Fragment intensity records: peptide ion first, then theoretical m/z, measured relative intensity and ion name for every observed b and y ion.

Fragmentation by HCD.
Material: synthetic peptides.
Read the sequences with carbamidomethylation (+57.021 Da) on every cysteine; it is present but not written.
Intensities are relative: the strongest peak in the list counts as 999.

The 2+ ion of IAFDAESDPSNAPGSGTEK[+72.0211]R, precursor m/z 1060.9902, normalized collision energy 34
- 175.119: 349 (y1)
- 185.128: 108 (b2)
- 375.235: 146 (y2)
- 662.347: 91 (y5)
- 903.453: 784 (y8)
- 974.490: 171 (y9)
- 1088.533: 80 (y10)
- 1175.565: 89 (y11)
- 1272.618: 999 (y12)
- 1387.645: 115 (y13)
- 1474.677: 141 (y14)

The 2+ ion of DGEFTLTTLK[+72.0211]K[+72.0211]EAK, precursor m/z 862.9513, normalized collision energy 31
- 147.113: 346 (y1)
- 173.056: 384 (b2)
- 218.150: 210 (y2)
- 302.098: 999 (b3)
- 347.193: 92 (y3)
- 449.167: 144 (b4)
- 481.282: 37 (y7++)
- 531.806: 6 (y8++)
- 547.309: 451 (y4)
- 550.214: 188 (b5)
- 663.298: 81 (b6)
- 747.425: 707 (y5)
- 789.898: 11 (b13++)
- 860.509: 246 (y6)
- 961.556: 780 (y7)
- 978.478: 95 (b9)
- 1062.604: 895 (y8)
- 1175.688: 418 (y9)
- 1178.594: 5 (b10)
- 1276.736: 344 (y10)
- 1423.804: 124 (y11)

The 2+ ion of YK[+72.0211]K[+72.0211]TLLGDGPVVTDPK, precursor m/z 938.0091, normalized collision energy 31
- 147.113: 85 (y1)
- 244.166: 999 (y2)
- 359.193: 125 (y3)
- 364.187: 774 (b2)
- 460.240: 229 (y4)
- 464.243: 27 (y9++)
- 549.295: 3 (y11++)
- 559.309: 160 (y5)
- 560.798: 7 (b9++)
- 564.303: 698 (b3)
- 656.361: 2 (y13++)
- 658.377: 28 (y6)
- 665.350: 198 (b4)
- 755.430: 63 (y7)
- 756.419: 50 (y14++)
- 778.435: 150 (b5)
- 812.451: 456 (y8)
- 891.519: 66 (b6)
- 927.478: 145 (y9)
- 948.540: 9 (b7)
- 984.500: 721 (y10)
- 1063.567: 10 (b8)
- 1097.584: 424 (y11)
- 1120.589: 3 (b9)
- 1210.668: 189 (y12)
- 1217.641: 3 (b10)
- 1311.715: 297 (y13)
- 1511.832: 152 (y14)

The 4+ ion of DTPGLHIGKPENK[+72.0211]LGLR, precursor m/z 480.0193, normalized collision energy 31
- 175.119: 518 (y1)
- 217.082: 206 (b2)
- 288.203: 91 (y2)
- 314.135: 103 (b3)
- 345.224: 196 (y3)
- 386.737: 9 (y6++)
- 451.259: 116 (y7++)
- 458.309: 190 (y4)
- 460.253: 35 (b9++)
- 478.612: 227 (y12+++)
- 487.256: 374 (b13+++)
- 499.785: 98 (y8++)
- 516.307: 5 (y13+++)
- 535.314: 96 (y14+++)
- 563.833: 68 (y9++)
- 567.665: 999 (y15+++)
- 592.343: 176 (y10++)
- 601.348: 275 (y16+++)
- 648.885: 232 (y11++)
- 658.425: 28 (y5)
- 717.415: 130 (y12++)
- 730.381: 16 (b13++)
- 734.383: 49 (b7)
- 772.468: 69 (y6)
- 773.957: 52 (y13++)
- 802.468: 100 (y14++)
- 901.510: 11 (y7)
- 901.518: 11 (y16++)
- 998.563: 129 (y8)

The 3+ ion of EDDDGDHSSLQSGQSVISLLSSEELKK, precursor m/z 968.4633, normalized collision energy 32
- 147.113: 392 (y1)
- 245.077: 108 (b2)
- 275.208: 100 (y2)
- 388.292: 143 (y3)
- 410.724: 60 (y7++)
- 467.266: 26 (y8++)
- 517.334: 27 (y4)
- 523.808: 192 (y9++)
- 567.324: 264 (y10++)
- 600.226: 218 (b11++)
- 623.866: 197 (y11++)
- 643.742: 146 (b12++)
- 646.377: 101 (y5)
- 647.179: 136 (b6)
- 672.253: 37 (b13++)
- 673.401: 27 (y12++)
- 716.917: 23 (y13++)
- 733.409: 257 (y6)
- 736.282: 334 (b14++)
- 779.798: 379 (b15++)
- 784.238: 84 (b7)
- 820.441: 867 (y7)
- 871.270: 35 (b8)
- 933.525: 861 (y8)
- 958.302: 30 (b9)
- 973.544: 9 (y18++)
- 1046.609: 321 (y9)
- 1060.576: 88 (y20++)
- 1071.386: 176 (b10)
- 1133.641: 999 (y10)
- 1186.619: 15 (y22++)
- 1199.445: 365 (b11)
- 1246.725: 382 (y11)
- 1286.477: 43 (b12)
- 1343.498: 105 (b13)
- 1345.794: 97 (y12)
- 1471.557: 71 (b14)
- 1560.884: 96 (y14)
- 1617.906: 10 (y15)

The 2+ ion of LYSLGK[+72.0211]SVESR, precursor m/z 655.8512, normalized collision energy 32
- 175.119: 239 (y1)
- 262.151: 284 (y2)
- 277.155: 510 (b2)
- 364.187: 318 (b3)
- 391.194: 161 (y3)
- 417.719: 44 (y7++)
- 474.261: 114 (y8++)
- 490.262: 89 (y4)
- 517.777: 3 (y9++)
- 534.292: 12 (b5)
- 568.795: 16 (b10++)
- 577.294: 508 (y5)
- 777.410: 157 (y6)
- 821.440: 10 (b7)
- 834.432: 925 (y7)
- 947.516: 264 (y8)
- 1034.548: 999 (y9)

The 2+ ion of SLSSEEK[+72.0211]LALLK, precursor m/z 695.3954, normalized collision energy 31
- 147.113: 577 (y1)
- 201.123: 999 (b2)
- 260.197: 437 (y2)
- 288.155: 310 (b3)
- 373.281: 295 (y3)
- 375.187: 57 (b4)
- 417.198: 38 (b7++)
- 443.784: 18 (y7++)
- 444.318: 378 (y4)
- 473.740: 5 (b8++)
- 508.305: 39 (y8++)
- 557.402: 220 (y5)
- 595.337: 60 (y10++)
- 633.273: 86 (b6)
- 757.518: 220 (y6)
- 833.389: 43 (b7)
- 886.561: 231 (y7)
- 946.473: 2 (b8)
- 1015.603: 227 (y8)
- 1102.635: 417 (y9)
- 1189.667: 796 (y10)
- 1302.751: 10 (y11)

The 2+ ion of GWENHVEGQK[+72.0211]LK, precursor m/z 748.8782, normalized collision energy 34
- 147.113: 999 (y1)
- 244.108: 338 (b2)
- 260.197: 519 (y2)
- 373.151: 174 (b3)
- 437.256: 460 (y7++)
- 460.313: 285 (y3)
- 505.785: 174 (y8++)
- 562.807: 327 (y9++)
- 624.253: 387 (b5)
- 627.328: 182 (y10++)
- 645.393: 251 (y5)
- 774.436: 600 (y6)
- 873.504: 610 (y7)
- 1037.443: 282 (b9)
- 1237.560: 367 (b10)
- 1253.648: 226 (y10)

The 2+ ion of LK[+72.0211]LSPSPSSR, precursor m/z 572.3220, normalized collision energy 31
- 175.119: 462 (y1)
- 262.151: 101 (y2)
- 267.138: 173 (y5++)
- 314.207: 815 (b2)
- 349.708: 17 (b6++)
- 359.180: 130 (y7++)
- 398.234: 4 (b7++)
- 427.292: 126 (b3)
- 446.236: 68 (y4)
- 514.324: 70 (b4)
- 515.780: 122 (y9++)
- 533.268: 24 (y5)
- 611.376: 6 (b5)
- 630.321: 388 (y6)
- 717.353: 640 (y7)
- 830.437: 999 (y8)

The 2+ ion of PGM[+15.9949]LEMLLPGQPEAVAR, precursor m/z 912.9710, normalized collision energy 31
- 155.081: 75 (b2)
- 175.119: 96 (y1)
- 246.156: 46 (y2)
- 302.117: 235 (b3)
- 345.224: 27 (y3)
- 414.222: 5 (y8++)
- 415.201: 129 (b4)
- 416.262: 49 (y4)
- 544.244: 195 (b5)
- 642.357: 150 (y6)
- 675.284: 144 (b6)
- 770.416: 19 (y7)
- 788.368: 122 (b7)
- 827.437: 40 (y8)
- 864.445: 4 (y16++)
- 901.452: 92 (b8)
- 924.490: 999 (y9)
- 998.505: 4 (b9)
- 1037.574: 232 (y10)
- 1055.526: 19 (b10)
- 1150.658: 191 (y11)
- 1183.585: 14 (b11)
- 1281.698: 123 (y12)
- 1410.741: 74 (y13)
- 1480.717: 1 (b14)
- 1523.825: 11 (y14)
- 1579.786: 4 (b15)

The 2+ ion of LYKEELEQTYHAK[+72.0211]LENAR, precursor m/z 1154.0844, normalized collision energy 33
- 175.119: 283 (y1)
- 246.156: 84 (y2)
- 277.155: 111 (b2)
- 360.199: 396 (y3)
- 405.250: 60 (b3)
- 489.242: 257 (y4)
- 534.292: 421 (b4)
- 602.326: 403 (y5)
- 663.335: 453 (b5)
- 701.857: 78 (y11++)
- 776.419: 241 (b6)
- 802.442: 509 (y6)
- 822.921: 118 (y13++)
- 873.479: 837 (y7)
- 887.442: 136 (y14++)
- 905.461: 162 (b7)
- 951.963: 143 (y15++)
- 1010.538: 999 (y8)
- 1016.011: 341 (y16++)
- 1033.520: 97 (b8)
- 1097.542: 131 (y17++)
- 1173.601: 739 (y9)
- 1274.649: 807 (y10)
- 1402.707: 898 (y11)
- 1434.690: 120 (b11)
- 1505.727: 101 (b12)
- 1531.750: 775 (y12)
- 1644.834: 407 (y13)
- 1705.843: 79 (b13)
- 1773.877: 179 (y14)
- 1902.919: 158 (y15)

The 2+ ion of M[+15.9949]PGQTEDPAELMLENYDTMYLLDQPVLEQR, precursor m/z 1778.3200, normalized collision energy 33
- 303.178: 448 (y2)
- 741.425: 891 (y6)
- 869.484: 999 (y7)
- 984.511: 464 (y8)
- 1210.679: 332 (y10)

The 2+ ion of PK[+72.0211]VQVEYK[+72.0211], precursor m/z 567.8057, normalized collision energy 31
- 219.134: 8 (y1)
- 263.155: 91 (b4++)
- 298.176: 986 (b2)
- 382.197: 12 (y2)
- 397.245: 483 (b3)
- 419.221: 8 (y6++)
- 511.240: 244 (y3)
- 519.279: 43 (y7++)
- 525.303: 422 (b4)
- 610.308: 282 (y4)
- 624.372: 502 (b5)
- 738.367: 183 (y5)
- 753.414: 29 (b6)
- 837.435: 999 (y6)
- 1037.551: 472 (y7)